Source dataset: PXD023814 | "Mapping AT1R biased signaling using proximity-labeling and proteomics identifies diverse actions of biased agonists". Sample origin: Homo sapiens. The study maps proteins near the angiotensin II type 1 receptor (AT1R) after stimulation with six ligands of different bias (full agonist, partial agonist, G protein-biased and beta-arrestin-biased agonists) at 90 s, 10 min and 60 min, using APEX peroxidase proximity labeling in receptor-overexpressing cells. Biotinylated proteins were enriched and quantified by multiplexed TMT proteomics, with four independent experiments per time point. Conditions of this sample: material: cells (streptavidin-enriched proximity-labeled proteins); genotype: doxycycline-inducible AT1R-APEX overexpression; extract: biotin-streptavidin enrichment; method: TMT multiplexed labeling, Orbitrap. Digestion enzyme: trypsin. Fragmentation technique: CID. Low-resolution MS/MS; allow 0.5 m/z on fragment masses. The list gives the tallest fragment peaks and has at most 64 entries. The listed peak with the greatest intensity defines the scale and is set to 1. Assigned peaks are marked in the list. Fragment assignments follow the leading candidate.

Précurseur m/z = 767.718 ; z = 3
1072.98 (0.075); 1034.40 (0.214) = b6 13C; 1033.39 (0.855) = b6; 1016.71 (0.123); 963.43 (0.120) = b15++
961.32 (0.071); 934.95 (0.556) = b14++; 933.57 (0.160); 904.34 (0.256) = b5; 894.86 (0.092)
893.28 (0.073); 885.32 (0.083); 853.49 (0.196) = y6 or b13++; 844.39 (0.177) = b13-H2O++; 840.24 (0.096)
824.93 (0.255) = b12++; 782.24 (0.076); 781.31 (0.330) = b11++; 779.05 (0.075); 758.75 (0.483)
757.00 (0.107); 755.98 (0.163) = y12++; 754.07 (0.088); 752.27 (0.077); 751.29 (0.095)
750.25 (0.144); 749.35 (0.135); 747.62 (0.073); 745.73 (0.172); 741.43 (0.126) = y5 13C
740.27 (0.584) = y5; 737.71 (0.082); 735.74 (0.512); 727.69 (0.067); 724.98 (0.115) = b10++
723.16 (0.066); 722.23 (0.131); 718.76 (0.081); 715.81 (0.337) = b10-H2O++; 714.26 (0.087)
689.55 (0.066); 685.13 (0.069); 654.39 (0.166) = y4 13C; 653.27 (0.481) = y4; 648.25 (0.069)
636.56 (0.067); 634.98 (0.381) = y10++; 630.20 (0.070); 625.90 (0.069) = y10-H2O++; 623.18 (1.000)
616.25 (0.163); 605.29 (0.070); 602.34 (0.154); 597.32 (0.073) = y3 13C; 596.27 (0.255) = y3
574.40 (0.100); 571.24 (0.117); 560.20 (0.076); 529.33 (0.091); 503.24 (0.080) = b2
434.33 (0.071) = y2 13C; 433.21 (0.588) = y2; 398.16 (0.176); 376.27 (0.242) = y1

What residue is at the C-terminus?
The residue is lysine (K).

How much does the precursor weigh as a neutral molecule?
Applying (m/z − 1.00728) × 3 yields 2300.132 Da.

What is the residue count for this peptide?
It has 16 residues.

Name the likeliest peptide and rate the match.
(tmt)-C(cam)LC(cam)QIEPC(cam)SAISGYGK(tmt), probability 99%

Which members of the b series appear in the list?
b2, b5, b6, b10, b11, b12, b14 and b15.

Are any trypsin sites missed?
Missed sites: 0.

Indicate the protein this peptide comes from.
ADP-ribosylation factor-like protein 13B (ARL13B, Q3SXY8), residues 158 to 173.

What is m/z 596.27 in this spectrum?
Assignment for m/z 596.27: y3, i.e. the last 3 residues (YGK), charge 1+.